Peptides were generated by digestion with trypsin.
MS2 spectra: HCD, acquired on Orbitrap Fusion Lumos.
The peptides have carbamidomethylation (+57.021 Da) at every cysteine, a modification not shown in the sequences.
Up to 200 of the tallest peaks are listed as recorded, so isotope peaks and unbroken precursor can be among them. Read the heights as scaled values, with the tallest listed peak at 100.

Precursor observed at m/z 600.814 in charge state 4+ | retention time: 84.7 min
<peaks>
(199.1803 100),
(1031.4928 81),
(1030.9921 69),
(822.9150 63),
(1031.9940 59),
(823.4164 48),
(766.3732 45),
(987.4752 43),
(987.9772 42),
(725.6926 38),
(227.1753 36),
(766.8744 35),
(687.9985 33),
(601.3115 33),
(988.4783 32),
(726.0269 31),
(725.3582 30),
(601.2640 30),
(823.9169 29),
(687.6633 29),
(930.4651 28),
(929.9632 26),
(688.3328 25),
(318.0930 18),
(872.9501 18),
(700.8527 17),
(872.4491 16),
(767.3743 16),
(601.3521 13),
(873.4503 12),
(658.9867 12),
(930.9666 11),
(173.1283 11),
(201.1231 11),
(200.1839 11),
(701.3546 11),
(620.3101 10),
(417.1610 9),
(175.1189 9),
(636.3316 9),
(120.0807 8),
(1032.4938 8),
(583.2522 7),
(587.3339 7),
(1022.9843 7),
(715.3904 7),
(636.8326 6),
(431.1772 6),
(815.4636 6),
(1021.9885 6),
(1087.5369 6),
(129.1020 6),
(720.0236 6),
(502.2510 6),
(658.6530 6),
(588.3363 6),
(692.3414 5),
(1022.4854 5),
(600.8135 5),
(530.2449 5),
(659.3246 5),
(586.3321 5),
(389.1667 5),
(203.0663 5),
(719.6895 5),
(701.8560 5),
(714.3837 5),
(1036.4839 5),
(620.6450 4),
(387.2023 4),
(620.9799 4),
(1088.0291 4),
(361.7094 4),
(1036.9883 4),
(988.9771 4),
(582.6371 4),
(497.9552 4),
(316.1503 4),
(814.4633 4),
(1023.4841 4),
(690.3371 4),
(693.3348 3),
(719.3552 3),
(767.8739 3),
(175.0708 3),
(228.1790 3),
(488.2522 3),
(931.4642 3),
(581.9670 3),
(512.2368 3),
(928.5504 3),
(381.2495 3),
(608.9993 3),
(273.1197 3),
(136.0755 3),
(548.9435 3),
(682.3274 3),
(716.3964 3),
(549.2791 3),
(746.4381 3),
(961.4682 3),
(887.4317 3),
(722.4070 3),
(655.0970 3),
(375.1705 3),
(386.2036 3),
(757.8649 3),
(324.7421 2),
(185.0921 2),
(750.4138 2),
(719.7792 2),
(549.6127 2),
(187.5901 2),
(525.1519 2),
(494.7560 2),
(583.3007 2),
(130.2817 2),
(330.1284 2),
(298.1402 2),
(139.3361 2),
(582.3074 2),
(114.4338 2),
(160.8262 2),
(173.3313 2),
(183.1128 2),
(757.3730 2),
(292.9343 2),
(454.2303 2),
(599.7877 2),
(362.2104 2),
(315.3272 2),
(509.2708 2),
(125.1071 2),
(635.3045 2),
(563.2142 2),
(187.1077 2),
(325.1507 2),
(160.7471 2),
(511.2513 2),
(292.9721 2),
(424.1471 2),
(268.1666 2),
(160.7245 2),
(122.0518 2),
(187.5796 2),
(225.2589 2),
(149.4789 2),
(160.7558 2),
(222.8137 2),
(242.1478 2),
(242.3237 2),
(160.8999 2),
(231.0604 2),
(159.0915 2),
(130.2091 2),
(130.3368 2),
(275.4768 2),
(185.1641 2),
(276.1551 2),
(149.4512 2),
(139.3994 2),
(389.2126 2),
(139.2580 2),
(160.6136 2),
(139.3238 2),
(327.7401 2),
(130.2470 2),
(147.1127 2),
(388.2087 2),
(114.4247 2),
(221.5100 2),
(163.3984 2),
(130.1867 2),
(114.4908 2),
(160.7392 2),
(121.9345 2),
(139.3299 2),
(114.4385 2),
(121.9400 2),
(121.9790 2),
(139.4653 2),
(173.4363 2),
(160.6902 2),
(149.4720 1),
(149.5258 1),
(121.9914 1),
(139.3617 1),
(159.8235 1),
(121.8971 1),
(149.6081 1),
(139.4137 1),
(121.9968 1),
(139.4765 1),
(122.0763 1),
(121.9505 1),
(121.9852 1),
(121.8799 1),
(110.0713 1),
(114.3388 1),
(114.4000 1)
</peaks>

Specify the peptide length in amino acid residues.
Residue count: 19.

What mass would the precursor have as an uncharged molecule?
2399.227 Da, obtained as 4 × (m/z − 1.00728).

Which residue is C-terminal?
R, that is, arginine.

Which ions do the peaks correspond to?
imm F 120.0807, imm Y 136.0755, LS-CO internal 173.1283, SD-CO internal 175.0708, y1 175.1189, LS-H2O internal 183.1128, a2 199.1803, a2 iso1 200.1839, LS internal 201.1231, SD internal 203.0663, b2 227.1753, b2 iso1 228.1790, DD internal 231.0604, LSD-H2O internal 298.1402, LSD internal 316.1503, SDD internal 318.0930, DDV internal 330.1284, y5²⁺ 361.7094, y5²⁺ iso1 362.2104, SDDV internal 417.1610, LSDD internal 431.1772, y11³⁺ 511.2513, y12³⁺ 548.9435, y12³⁺ iso1 549.2791, y12³⁺ iso2 549.6127, y13³⁺ 581.9670, parent⁴⁺ 600.8135, y14³⁺ 620.3101, y14³⁺ iso1 620.6450, y14³⁺ iso2 620.9799, y9²⁺ 636.3316, y9²⁺ iso1 636.8326, y15³⁺ 658.6530, y15³⁺ iso1 658.9867, y15³⁺ iso2 659.3246, y16³⁺ 687.6633, y16³⁺ iso1 687.9985, y16³⁺ iso2 688.3328, y10-NH3²⁺ 692.3414, y10²⁺ 700.8527, y10²⁺ iso1 701.3546, y10²⁺ iso2 701.8560, y5 722.4070, y17³⁺ 725.3582, y17³⁺ iso1 725.6926, y17³⁺ iso2 726.0269, y11-H2O²⁺ 757.3730, y11-NH3²⁺ 757.8649, y11²⁺ 766.3732, y11²⁺ iso1 766.8744, y11²⁺ iso2 767.3743, y11²⁺ iso3 767.8739, y12²⁺ 822.9150, y12²⁺ iso1 823.4164, y12²⁺ iso2 823.9169, y13²⁺ 872.4491, y13²⁺ iso1 872.9501, y13²⁺ iso2 873.4503, y14²⁺ 929.9632, y14²⁺ iso1 930.4651, y14²⁺ iso2 930.9666, y14²⁺ iso3 931.4642, y15²⁺ 987.4752, y15²⁺ iso1 987.9772, y15²⁺ iso2 988.4783, y15²⁺ iso3 988.9771, y16-H2O²⁺ 1021.9885, y16-H2O²⁺ iso1 1022.4854, y16-H2O²⁺ iso2 1022.9843, y16-H2O²⁺ iso3 1023.4841, y16²⁺ 1030.9921, y16²⁺ iso1 1031.4928, y16²⁺ iso2 1031.9940, y16²⁺ iso3 1032.4938, y17²⁺ 1087.5369, y17²⁺ iso1 1088.0291

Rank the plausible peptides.
LILSDDVLMEKYEEFMLRR, almost certain

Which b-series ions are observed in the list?
b2.

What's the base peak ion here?
The ion a2 gives the peak at m/z 199.1803; it corresponds to the first 2 residues (LI), charge 1+, minus CO.